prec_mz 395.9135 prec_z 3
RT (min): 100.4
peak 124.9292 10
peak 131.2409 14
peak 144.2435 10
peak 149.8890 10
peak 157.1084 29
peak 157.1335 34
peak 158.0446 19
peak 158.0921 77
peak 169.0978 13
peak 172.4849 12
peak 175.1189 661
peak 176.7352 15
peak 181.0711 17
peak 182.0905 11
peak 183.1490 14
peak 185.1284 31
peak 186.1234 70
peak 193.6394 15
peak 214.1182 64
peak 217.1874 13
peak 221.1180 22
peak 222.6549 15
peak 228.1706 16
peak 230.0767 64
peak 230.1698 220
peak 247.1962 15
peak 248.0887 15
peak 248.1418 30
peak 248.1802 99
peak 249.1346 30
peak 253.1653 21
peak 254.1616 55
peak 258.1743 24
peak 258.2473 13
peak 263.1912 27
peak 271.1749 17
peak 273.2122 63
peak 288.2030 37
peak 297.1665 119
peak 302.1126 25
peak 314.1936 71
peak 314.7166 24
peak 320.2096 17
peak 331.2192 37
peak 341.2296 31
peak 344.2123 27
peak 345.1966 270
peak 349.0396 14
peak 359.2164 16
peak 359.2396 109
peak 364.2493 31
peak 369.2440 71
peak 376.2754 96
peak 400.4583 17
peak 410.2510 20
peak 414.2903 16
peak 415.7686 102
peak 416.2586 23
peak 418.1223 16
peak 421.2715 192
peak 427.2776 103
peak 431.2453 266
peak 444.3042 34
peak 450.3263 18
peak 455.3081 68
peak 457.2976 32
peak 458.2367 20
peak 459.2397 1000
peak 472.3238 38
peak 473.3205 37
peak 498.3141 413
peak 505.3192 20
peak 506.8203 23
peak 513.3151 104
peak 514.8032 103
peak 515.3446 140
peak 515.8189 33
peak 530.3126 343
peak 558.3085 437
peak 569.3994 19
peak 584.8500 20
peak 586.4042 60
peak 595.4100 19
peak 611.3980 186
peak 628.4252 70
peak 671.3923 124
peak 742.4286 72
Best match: [TMT6plex]-EQALARLR
Confidence: 99%
PTMs: a TMT 6/10/11-plex tag on the N-terminus | Molecular formula: C48[13C]4H93N16[15N]O14 | Theoretical neutral mass: 1184.7192 Da | Explained intensity: 45% | Backbone bonds with an ion: 6 of 7 | Protein: E3 ubiquitin-protein ligase MYCBP2 (MYCBP2, O75592) | Residues: 891-898 | Species: Homo sapiens | Neutral mass: 1184.719 Da | Order not shown by the fragments: Q2-A3
Peak identities:
mz,ion
157.1084,y1-18
157.1335,internal AL-28
158.0921,y1-17
175.1189,y1
185.1284,internal AL
222.6549,y3^2
230.1698,intact tag
258.1743,y4^2
271.1749,y2-17
288.2030,y2
314.7166,y5^2
331.2192,a1
341.2296,internal LAR
359.2164,b1
427.2776,y3-17
444.3042,y3
498.3141,y4-17
515.3446,y4
530.3126,a3
558.3085,b3
611.3980,y5-17
628.4252,y5
671.3923,b4
742.4286,b5

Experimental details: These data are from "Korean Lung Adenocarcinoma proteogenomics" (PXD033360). Derived from Homo sapiens. Sample conditions: material: lung tissue; clinical group: never-smoker lung adenocarcinoma without EGFR or ALK alteration; extract: tryptic peptides, high-pH reversed-phase fraction, global proteome; fraction: 20. The proteins had been digested by trypsin. The peptide ions were fragmented by HCD; the mass spectrometer was Q Exactive.